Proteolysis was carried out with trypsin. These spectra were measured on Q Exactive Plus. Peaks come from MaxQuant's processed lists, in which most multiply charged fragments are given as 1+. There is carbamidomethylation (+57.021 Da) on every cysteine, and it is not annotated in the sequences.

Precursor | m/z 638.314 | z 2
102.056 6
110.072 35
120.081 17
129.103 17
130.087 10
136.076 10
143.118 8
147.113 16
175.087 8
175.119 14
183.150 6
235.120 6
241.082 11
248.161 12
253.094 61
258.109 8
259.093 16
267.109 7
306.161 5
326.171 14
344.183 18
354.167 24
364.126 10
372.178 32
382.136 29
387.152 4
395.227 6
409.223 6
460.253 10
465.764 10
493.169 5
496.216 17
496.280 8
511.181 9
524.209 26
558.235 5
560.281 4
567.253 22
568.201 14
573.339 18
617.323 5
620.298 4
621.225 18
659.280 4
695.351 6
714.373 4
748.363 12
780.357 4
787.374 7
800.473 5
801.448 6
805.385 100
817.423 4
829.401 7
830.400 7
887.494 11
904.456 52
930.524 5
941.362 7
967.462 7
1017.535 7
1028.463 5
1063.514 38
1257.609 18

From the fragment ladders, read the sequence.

The precursor, m/z 638.314 with charge state 2+, has neutral mass 1274.613 Da.

Take water plus a proton (19.018) as the start and read the y series from the C-terminus:
y1 175.119: +156.101 = R
y ion 620.298: +445.179 = residues not identified by this step
y ion 748.363: +128.065 = Q
y ion 904.456: +156.093 = R
y ion 1017.535: +113.079 = L/I
End of the y ladder to MH+: 258.09 = maybe E + E

b series read N-terminus first; origin at a proton (1.007):
b2 259.093: +258.086 = maybe E + E
b3 372.178: +113.085 = L/I

Result: {258.086}LRQ{445.179}R, incomplete where a mass is shown. Read L as L or I.

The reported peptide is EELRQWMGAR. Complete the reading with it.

EE weighs 258.085, for the gap of 258.086.
WMGA weighs 445.178, for the gap of 445.179.
The peptide's calculated mass is 1274.619 Da.

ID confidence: 99%
Interpreted peaks: 102.06 -> a1 | 175.12 -> y1 | 241.08 -> b2-H2O | 259.09 -> b2 | 344.18 -> a3 | 354.17 -> b3-H2O | 372.18 -> b3 | 620.30 -> y5 | 748.36 -> y6 | 904.46 -> y7 | 1017.54 -> y8